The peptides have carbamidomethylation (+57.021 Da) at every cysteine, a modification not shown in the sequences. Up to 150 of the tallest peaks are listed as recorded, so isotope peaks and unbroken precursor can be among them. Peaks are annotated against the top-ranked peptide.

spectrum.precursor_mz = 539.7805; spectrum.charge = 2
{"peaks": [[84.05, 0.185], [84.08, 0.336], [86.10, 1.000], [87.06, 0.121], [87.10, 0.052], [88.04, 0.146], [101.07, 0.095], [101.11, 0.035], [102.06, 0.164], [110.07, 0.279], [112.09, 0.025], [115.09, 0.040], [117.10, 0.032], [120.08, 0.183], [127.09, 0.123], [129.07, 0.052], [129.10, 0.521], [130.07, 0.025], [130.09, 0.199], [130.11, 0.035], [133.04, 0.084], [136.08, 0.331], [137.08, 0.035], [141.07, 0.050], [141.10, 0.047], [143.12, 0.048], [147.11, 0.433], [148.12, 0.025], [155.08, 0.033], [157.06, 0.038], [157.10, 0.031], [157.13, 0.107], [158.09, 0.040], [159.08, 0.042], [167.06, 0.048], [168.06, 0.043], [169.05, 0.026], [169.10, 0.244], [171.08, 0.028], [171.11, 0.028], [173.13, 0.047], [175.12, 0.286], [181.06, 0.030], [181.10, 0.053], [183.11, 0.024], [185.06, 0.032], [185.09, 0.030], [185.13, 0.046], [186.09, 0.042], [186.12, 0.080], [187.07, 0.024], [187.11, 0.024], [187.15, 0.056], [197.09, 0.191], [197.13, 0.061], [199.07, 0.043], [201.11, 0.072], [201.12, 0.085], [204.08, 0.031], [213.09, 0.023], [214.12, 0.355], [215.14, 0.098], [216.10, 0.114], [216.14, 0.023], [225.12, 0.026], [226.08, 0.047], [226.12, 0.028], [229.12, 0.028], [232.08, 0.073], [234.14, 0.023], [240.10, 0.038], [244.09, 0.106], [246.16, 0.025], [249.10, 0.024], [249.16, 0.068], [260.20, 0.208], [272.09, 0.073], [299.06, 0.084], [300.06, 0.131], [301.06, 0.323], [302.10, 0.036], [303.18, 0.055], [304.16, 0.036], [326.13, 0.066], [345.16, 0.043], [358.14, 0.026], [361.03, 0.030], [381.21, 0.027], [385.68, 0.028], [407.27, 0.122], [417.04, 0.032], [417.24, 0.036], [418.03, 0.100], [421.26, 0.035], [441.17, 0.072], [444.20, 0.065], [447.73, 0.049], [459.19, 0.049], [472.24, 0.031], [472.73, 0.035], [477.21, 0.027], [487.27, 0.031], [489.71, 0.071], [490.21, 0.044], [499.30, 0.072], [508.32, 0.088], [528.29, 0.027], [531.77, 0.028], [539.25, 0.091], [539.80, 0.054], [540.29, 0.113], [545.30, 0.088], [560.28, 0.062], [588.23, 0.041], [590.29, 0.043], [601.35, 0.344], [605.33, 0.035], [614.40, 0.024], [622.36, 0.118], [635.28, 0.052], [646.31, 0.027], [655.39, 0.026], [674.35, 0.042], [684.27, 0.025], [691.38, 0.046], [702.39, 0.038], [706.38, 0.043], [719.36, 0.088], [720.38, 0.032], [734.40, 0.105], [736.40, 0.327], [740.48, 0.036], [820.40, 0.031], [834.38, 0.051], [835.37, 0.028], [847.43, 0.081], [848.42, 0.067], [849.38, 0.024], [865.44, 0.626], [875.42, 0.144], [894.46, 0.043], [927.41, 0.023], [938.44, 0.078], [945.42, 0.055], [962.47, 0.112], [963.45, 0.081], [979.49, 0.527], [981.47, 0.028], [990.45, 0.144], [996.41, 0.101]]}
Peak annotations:
- Imm-L/I, 86.10
- y7, 865.44
- y8, 979.49
- y1-H2O, 129.10
- y1, 147.11
- b2, 214.12
- Imm-K-NH3, 84.08
- y6, 736.40
- y2, 260.20
- y1-NH3, 130.09
- b2-NH3, 197.09
- Imm-E-H2O, 84.05
- Imm-F, 120.08
- Imm-E, 102.06
- y3, 407.27
- Imm-N, 87.06
- y5, 622.36
- y8-NH3, 962.47
- y4, 508.32
- y7-H2O, 847.43
- a2, 186.12
- y7-NH3, 848.42
- b3-NH3, 326.13
- Imm-L/I 13C, 87.10
- y5-NH3, 605.33
- y1-H2O 13C, 130.11
- Imm-K, 101.11
- internal NNTF, 477.21
- internal NEN, 358.14
- y1 13C, 148.12
Peptide: VNENNTFLK
Confidence in the match: very strong, 99%
Competing matches: none
Chemical formula: C47H75N13O16; Monoisotopic mass: 1077.5455 Da; Error: +0.9 ppm; Explained intensity: 45%; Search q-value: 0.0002; From protein: Valine--tRNA ligase (valS, A0AB37VKY5); Neutral mass: 1077.546 Da; Order not shown by the fragments: none

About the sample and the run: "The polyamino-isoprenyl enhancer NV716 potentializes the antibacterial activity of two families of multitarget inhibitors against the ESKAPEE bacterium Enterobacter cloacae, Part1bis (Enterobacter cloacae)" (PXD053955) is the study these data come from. Sample from Enterobacter cloacae. Sample details: strain: ATCC 23355; material: cell lysate; extract: streptavidin enrichment of click-labelled proteins. enzyme=trypsin. Data were collected on Q Exactive Plus. Multiply charged fragments may be listed at their singly charged m/z, since the data were charge-deconvoluted.